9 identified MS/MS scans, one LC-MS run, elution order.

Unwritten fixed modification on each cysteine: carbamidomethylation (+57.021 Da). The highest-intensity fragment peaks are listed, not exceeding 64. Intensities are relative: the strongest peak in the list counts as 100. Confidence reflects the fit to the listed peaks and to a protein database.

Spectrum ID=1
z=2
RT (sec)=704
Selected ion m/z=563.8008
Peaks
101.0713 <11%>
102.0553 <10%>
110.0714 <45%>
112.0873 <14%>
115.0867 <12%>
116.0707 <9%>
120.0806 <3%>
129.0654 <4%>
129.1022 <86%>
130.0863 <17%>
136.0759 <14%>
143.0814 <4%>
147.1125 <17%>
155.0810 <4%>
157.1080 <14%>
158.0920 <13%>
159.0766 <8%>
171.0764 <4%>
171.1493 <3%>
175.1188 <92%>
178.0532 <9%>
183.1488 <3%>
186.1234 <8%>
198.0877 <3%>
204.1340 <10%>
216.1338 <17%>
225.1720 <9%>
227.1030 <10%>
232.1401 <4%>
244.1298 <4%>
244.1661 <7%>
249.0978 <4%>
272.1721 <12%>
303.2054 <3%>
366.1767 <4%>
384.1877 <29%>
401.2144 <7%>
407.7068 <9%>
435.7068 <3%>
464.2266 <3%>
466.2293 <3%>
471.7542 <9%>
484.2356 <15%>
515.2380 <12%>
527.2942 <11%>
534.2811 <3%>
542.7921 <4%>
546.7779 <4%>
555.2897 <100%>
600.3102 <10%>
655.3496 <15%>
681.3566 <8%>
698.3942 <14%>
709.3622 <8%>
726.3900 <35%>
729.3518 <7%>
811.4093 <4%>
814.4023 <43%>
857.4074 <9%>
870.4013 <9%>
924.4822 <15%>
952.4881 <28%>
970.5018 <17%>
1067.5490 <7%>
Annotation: 175.1188 (y1 +R); 401.2144 (y3 +PE); 600.3102 (y5 +QA); 729.3518 (y6 +E); 857.4074 (y7 +Q); 970.5018 (y8 +L); 527.2942 (b4); 655.3496 (b5 +Q); 726.3900 (b6 +A); 952.4881 (b8 +PE); 157.1080 (y1-H2O); 158.0920 (y1-NH3); 384.1877 (y3-NH3); 709.3622 (b6-NH3); 698.3942 (a6); 555.2897 (parent-NH3++); 227.1030 (int PE); 101.0713 (imm(Q)); 102.0553 (imm(E)); 112.0873 (imm(R-NH3))
Potential peptides: {"RLQEQAPER": "99%"}
Backbone bonds with an ion: 7 of 8

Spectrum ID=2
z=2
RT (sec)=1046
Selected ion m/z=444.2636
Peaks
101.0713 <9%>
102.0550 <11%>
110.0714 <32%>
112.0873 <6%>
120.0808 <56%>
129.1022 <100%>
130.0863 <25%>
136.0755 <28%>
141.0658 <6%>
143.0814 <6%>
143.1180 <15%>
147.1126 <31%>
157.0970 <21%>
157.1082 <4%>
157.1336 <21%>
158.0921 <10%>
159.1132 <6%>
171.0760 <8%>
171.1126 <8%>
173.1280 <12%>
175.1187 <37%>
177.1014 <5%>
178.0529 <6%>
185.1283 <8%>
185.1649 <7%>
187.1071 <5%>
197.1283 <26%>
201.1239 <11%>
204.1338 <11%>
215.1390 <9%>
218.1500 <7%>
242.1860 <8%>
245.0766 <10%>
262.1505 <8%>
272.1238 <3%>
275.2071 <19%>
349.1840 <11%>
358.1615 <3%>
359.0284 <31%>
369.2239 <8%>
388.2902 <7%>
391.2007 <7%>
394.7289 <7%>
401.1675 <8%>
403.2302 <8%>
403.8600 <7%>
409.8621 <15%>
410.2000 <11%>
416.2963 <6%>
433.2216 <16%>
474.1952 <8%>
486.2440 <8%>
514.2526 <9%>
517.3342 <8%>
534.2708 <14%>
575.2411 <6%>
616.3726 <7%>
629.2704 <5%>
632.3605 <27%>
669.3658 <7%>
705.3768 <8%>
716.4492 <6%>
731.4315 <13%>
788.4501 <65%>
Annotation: 147.1126 (y1 +K); 275.2071 (y2 +K); 388.2902 (y3 +L); 517.3342 (y4 +E); 632.3605 (y5 +D); 731.4315 (y6 +V); 788.4501 (y7 +G); 394.7289 (y7++); 157.0970 (b2 +VG); 130.0863 (y1-NH3); 129.1022 (a2); 272.1238 (int GVD); 358.1615 (int DEL); 401.1675 (int GVDE); 102.0550 (imm(E))
Potential peptides: {"VGVDELKK": "99%"}
Backbone bonds with an ion: 7 of 7

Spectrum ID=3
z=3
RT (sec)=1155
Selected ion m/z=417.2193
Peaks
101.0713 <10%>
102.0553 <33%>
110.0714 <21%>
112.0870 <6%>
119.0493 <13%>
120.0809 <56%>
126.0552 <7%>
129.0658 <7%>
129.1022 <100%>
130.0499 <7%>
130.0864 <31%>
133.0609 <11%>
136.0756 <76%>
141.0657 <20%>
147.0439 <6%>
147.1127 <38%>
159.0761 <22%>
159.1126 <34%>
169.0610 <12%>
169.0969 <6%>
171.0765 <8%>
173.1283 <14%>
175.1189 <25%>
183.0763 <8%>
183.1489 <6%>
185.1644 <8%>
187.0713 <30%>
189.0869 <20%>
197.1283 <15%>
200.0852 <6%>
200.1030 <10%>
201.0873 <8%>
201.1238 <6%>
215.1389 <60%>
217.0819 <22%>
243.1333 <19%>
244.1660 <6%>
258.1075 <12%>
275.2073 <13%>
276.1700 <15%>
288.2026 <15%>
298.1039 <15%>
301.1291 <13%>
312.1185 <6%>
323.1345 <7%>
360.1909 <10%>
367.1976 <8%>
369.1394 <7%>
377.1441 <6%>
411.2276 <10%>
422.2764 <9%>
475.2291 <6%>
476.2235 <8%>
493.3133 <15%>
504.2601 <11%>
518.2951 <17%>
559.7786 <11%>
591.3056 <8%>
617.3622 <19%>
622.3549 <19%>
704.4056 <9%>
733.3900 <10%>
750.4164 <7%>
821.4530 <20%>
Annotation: 147.1127 (y1 +K); 275.2073 (y2 +K); 422.2764 (y3 +F); 493.3133 (y4 +A); 622.3549 (y5 +E); 750.4164 (y6 +Q); 821.4530 (y7 +A); 411.2276 (y7++); 504.2601 (y9++ +GE); 243.1333 (b2 +LE); 129.1022 (y1-H2O); 130.0864 (y1-NH3); 733.3900 (y6-NH3); 367.1976 (y6-NH3++); 559.7786 (y10-H2O++); 215.1389 (a2); 258.1075 (int GEA); 101.0713 (imm(Q)); 102.0553 (imm(E)); 120.0809 (imm(F))
Potential peptides: {"LEGEAQEAFKK": "99%"}
Backbone bonds with an ion: 8 of 10

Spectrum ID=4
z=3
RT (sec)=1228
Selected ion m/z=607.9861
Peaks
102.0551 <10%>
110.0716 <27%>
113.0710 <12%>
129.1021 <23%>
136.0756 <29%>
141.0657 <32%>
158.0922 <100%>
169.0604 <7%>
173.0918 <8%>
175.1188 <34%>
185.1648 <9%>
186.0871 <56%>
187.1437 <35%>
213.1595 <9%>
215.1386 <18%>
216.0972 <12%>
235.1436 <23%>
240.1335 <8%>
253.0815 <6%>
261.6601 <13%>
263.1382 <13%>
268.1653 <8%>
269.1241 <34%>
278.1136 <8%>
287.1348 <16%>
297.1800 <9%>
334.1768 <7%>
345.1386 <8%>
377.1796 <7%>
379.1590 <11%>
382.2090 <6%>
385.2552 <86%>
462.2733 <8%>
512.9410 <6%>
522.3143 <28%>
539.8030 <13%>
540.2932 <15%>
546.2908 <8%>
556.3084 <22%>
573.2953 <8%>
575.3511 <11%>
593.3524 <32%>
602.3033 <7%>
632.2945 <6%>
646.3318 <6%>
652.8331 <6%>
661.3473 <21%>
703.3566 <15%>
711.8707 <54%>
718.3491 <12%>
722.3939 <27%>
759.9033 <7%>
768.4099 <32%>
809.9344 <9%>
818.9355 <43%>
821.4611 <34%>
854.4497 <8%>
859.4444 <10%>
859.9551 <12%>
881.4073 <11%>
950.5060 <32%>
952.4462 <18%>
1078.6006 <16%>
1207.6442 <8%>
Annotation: 175.1188 (y1 +R); 385.2552 (y3 +PI); 522.3143 (y4 +H); 261.6601 (y4++); 593.3524 (y5 +A); 297.1800 (y5++); 722.3939 (y6 +E); 821.4611 (y7 +V); 950.5060 (y8 +E); 1078.6006 (y9 +K); 539.8030 (y9++); 1207.6442 (y10 +E); 661.3473 (y11++ +N); 711.8707 (y12++ +T); 768.4099 (y13++ +L); 818.9355 (y14++ +T); 546.2908 (y14+++); 854.4497 (y15++ +A); 186.0871 (b2 +NA); 287.1348 (b3 +T); 652.8331 (y11-NH3++); 703.3566 (y12-NH3++); 759.9033 (y13-NH3++); 809.9344 (y14-H2O++); 169.0604 (b2-NH3); 269.1241 (b3-H2O); 382.2090 (b4-H2O); 158.0922 (a2); 173.0918 (int AT); 187.1437 (int TL-CO); 215.1386 (int TL); 216.0972 (int TN); 345.1386 (int TNE); 102.0551 (imm(E)); 110.0716 (imm(H))
Potential peptides: {"NATLTNEKEVEAHPIR": "99%"}
Backbone bonds with an ion: 14 of 15

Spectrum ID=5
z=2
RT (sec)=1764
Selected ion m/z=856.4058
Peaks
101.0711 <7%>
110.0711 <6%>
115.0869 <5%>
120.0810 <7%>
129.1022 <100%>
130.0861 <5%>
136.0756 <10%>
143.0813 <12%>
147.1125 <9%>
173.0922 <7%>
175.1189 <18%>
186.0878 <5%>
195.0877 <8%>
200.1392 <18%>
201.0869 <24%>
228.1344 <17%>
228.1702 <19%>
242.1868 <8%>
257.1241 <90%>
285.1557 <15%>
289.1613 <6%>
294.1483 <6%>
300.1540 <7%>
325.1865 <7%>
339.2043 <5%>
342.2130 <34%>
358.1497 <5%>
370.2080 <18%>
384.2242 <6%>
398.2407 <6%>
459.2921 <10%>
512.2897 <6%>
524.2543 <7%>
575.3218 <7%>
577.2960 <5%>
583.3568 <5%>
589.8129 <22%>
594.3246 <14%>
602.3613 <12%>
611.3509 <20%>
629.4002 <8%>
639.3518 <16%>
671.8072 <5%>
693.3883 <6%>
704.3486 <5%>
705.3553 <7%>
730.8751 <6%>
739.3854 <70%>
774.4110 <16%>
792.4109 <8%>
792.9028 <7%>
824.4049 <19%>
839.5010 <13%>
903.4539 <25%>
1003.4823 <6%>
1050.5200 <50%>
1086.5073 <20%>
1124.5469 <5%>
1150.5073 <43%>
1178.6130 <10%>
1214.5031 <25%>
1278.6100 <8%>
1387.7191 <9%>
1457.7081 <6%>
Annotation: 147.1125 (y1 +K); 294.1483 (y2 +M(ox)); 1214.5031 (y10); 671.8072 (y11++ +K); 143.0813 (b2 +AA); 257.1241 (b3 +N); 370.2080 (b4 +I); 1124.5469 (b11); 129.1022 (y1-H2O); 130.0861 (y1-NH3); 524.2543 (y4-CH4SO); 1150.5073 (y10-CH4SO); 1278.6100 (y11-CH4SO); 115.0869 (a2); 342.2130 (a4); 824.4049 (parent-CH4SO++); 120.0810 (imm(F))
Potential peptides: {"AANIKPDADIDM(ox)FM(ox)K": "99%"}
Backbone bonds with an ion: 7 of 14

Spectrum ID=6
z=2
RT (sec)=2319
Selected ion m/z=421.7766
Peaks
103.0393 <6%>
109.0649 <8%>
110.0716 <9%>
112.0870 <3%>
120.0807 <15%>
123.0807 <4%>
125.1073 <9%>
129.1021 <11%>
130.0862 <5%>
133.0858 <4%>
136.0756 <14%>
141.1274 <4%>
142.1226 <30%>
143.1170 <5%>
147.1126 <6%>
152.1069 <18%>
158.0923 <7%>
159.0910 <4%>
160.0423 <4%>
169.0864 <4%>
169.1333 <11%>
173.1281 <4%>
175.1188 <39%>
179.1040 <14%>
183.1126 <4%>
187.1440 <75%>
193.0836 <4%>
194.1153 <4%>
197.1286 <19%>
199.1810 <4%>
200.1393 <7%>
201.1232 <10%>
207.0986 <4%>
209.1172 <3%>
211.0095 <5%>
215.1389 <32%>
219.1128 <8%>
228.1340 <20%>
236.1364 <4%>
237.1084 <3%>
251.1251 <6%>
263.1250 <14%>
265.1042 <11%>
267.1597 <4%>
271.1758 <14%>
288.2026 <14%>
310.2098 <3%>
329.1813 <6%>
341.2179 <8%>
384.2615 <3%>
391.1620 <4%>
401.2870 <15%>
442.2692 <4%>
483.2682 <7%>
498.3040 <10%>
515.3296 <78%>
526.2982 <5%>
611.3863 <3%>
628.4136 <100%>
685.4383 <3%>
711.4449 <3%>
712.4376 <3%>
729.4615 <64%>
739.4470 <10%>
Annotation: 175.1188 (y1 +R); 288.2026 (y2 +L); 401.2870 (y3 +I); 515.3296 (y4 +N); 628.4136 (y5 +I); 729.4615 (y6 +T); 215.1389 (b2 +LT); 442.2692 (b4 +IN); 158.0923 (y1-NH3); 271.1758 (y2-NH3); 384.2615 (y3-NH3); 498.3040 (y4-NH3); 611.3863 (y5-NH3); 711.4449 (y6-H2O); 712.4376 (y6-NH3); 197.1286 (b2-H2O); 310.2098 (b3-H2O); 187.1440 (a2); 200.1393 (int IN-CO); 228.1340 (int IN); 329.1813 (int TIN); 341.2179 (int INI); 112.0870 (imm(R-NH3))
Potential peptides: {"LTINILR": "99%"}
Backbone bonds with an ion: 6 of 6

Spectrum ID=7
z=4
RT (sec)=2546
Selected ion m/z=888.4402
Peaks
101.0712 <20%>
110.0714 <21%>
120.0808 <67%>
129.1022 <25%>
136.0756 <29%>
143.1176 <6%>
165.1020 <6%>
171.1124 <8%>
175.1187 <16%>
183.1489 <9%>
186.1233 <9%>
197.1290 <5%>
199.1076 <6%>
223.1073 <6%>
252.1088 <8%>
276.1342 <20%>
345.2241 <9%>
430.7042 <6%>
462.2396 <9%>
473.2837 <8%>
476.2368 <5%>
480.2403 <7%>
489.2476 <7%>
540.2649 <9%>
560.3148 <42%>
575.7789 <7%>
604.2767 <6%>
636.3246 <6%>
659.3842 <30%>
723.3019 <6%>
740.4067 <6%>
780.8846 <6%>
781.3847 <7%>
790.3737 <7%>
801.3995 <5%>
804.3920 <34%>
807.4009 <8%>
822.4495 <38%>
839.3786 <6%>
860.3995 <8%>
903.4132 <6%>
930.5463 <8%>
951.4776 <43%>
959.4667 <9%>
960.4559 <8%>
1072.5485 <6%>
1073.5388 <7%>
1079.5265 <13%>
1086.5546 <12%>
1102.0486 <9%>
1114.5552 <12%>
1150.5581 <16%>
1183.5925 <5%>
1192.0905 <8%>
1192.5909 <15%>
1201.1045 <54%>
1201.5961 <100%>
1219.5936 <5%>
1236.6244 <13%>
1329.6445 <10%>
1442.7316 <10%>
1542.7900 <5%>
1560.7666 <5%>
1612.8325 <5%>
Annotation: 175.1187 (y1 +R); 345.2241 (y3 +GL); 473.2837 (y4 +Q); 560.3148 (y5 +S); 659.3842 (y6 +V); 822.4495 (y7 +Y); 1114.5552 (y9 +YE); 1201.5961 (y10 +S); 1329.6445 (y11 +Q); 1442.7316 (y12 +L); 1612.8325 (y14 +AV); 1073.5388 (y19++); 1102.0486 (y20++ +G); 1201.1045 (y22++ +PT); 1236.6244 (y23++ +A); 186.1233 (b2 +GK); 489.2476 (b5 +GM(ox)V); 604.2767 (b6 +D); 804.3920 (b8 +SL); 476.2368 (b9++ +F); 1079.5265 (b10 +Q); 540.2649 (b10++); 1150.5581 (b11 +A); 575.7789 (b11++); 1192.0905 (y22-H2O++); 1192.5909 (y22-NH3++); 1086.5546 (b11-CH4SO); 143.1176 (int AV-CO); 171.1124 (int AV); 199.1076 (int PT); 276.1342 (int FQ); 101.0712 (imm(Q)); 110.0714 (imm(H)); 120.0808 (imm(F)); 136.0756 (imm(Y))
Potential peptides: {"GKGM(ox)VDSLFQAPTGTGTHHAVLQSYEYVSQGLR": "99%"}
Backbone bonds with an ion: 20 of 32

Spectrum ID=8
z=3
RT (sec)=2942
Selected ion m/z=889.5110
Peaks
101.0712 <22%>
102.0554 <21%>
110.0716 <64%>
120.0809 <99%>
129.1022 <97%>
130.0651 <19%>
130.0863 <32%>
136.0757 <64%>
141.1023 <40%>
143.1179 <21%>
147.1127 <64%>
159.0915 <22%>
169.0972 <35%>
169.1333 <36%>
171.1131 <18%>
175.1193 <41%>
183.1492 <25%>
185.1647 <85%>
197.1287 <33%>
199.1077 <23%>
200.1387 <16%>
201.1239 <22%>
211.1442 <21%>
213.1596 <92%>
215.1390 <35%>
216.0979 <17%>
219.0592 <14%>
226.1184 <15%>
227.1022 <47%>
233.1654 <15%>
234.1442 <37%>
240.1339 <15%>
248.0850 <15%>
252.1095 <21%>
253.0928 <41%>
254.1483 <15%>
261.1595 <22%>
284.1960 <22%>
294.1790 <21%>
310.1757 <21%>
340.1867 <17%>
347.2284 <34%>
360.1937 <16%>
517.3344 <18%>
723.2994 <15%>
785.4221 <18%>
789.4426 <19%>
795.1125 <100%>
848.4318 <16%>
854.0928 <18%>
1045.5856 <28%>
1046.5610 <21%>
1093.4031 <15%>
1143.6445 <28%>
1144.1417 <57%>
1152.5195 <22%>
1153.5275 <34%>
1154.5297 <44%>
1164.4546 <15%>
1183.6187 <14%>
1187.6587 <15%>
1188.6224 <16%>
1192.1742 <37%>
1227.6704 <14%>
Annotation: 147.1127 (y1 +K); 234.1442 (y2 +S); 347.2284 (y3 +L); 517.3344 (y5 +AV); 1187.6587 (y11); 1045.5856 (y19++); 1143.6445 (y21++ +PV); 1192.1742 (y22++ +P); 795.1125 (y22+++); 1227.6704 (y23++ +A); 213.1596 (b2 +LV); 284.1960 (b3 +A); 129.1022 (y1-H2O); 130.0863 (y1-NH3); 215.1390 (y4-NH3++); 185.1647 (a2); 294.1790 (int PPV); 360.1937 (int PVY); 101.0712 (imm(Q)); 102.0554 (imm(E)); 136.0757 (imm(Y)); 1144.1417 (y21++ isotope)
Potential peptides: {"LVAPPVYVLNAQTLDKEQGIAVLSK": "90%"}
Backbone bonds with an ion: 9 of 24

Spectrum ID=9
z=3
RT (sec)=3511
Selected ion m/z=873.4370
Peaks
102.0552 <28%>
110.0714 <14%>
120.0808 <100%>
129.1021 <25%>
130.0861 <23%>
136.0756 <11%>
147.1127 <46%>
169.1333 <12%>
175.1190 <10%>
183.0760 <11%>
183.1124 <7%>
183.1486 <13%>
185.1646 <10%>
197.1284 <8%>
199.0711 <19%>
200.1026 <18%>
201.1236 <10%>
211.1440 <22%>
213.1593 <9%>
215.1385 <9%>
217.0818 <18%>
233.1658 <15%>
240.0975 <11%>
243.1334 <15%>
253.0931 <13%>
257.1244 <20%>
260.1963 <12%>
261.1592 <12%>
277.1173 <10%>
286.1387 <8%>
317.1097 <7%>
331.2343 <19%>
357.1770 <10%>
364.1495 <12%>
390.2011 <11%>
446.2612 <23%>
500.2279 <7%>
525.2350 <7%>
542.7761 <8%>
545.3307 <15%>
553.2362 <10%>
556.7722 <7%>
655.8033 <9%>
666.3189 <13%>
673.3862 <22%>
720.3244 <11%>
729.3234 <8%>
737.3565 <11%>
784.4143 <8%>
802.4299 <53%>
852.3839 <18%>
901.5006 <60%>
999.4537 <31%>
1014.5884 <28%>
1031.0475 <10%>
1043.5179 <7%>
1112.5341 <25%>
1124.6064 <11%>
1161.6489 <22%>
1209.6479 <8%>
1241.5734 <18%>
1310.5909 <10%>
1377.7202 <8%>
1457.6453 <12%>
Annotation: 147.1127 (y1 +K); 260.1963 (y2 +I); 331.2343 (y3 +A); 446.2612 (y4 +D); 545.3307 (y5 +V); 673.3862 (y6 +Q); 802.4299 (y7 +E); 901.5006 (y8 +V); 1014.5884 (y9 +L); 1161.6489 (y10 +F); 1377.7202 (y12 +SE); 317.1097 (b3 +SND); 553.2362 (b5 +VH); 277.1173 (b5++); 666.3189 (b6 +L); 737.3565 (b7 +A); 852.3839 (b8 +D); 999.4537 (b9 +F); 500.2279 (b9++); 1112.5341 (b10 +L); 556.7722 (b10++); 1241.5734 (b11 +E); 1457.6453 (b13 +SE); 729.3234 (b13++); 129.1021 (y1-H2O); 130.0861 (y1-NH3); 784.4143 (y7-H2O); 720.3244 (b7-NH3); 1310.5909 (b12-H2O); 655.8033 (b12-H2O++); 185.1646 (int LV-CO); 199.0711 (int ES-H2O); 213.1593 (int LV); 215.1385 (int LE-CO); 217.0818 (int ES); 233.1658 (int FL-CO); 243.1334 (int LE); 261.1592 (int FL); 286.1387 (int VDA); 357.1770 (int VEQ); 364.1495 (int SEF); 390.2011 (int FLE); 102.0552 (imm(E)); 110.0714 (imm(H)); 120.0808 (imm(F))
Potential peptides: {"SNDVHLADFLESEFLVEQVDAIK": "99%"}
Backbone bonds with an ion: 18 of 22

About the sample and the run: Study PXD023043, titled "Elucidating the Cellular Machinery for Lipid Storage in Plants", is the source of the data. The sample was sourced from Nicotiana benthamiana. Sample details: material: leaf GFP affinity capture eluate; extract: GFP-Trap pull-down, in-gel trypsin digest. Cleaved with trypsin. Acquired on Q Exactive.